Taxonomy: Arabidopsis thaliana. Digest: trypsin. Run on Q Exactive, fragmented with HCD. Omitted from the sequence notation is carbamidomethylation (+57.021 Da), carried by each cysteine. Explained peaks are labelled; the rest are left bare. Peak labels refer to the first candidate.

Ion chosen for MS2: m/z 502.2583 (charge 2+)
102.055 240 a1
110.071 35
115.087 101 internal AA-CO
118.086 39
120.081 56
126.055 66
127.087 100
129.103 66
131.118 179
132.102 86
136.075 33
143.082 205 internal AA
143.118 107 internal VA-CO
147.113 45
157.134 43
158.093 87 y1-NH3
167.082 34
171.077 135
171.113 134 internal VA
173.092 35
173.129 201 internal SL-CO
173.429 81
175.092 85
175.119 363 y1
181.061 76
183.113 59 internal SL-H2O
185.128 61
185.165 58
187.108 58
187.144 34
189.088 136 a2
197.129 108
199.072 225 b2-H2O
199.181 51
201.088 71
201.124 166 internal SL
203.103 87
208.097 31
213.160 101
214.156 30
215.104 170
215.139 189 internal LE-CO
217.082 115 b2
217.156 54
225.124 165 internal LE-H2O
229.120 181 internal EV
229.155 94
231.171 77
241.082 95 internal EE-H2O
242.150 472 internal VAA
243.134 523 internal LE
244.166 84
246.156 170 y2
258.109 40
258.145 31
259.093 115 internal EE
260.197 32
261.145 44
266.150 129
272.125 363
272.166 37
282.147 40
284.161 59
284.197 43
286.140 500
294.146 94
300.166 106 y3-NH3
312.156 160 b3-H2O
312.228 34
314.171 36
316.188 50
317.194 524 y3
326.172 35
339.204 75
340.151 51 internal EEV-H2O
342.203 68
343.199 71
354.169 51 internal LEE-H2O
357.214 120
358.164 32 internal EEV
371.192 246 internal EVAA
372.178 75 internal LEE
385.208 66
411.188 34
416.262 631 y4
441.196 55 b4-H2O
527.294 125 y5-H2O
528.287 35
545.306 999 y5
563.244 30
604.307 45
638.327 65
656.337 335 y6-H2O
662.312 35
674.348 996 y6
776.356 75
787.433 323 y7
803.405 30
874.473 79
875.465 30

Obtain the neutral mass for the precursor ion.
The calculation (m/z − 1.00728) × 2 returns 1002.502 Da.

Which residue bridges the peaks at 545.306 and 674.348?
Subtraction gives 129.042, which matches the residue mass of glutamate (E) (129.043).

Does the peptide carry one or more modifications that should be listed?
No modification to report.

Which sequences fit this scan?
ESLEEVAAR (firm)

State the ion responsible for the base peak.
Assignment for m/z 545.306: y5, i.e. the last 5 residues (EVAAR), charge 1+.

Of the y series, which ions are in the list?
y1, y2, y3, y4, y5, y6 and y7.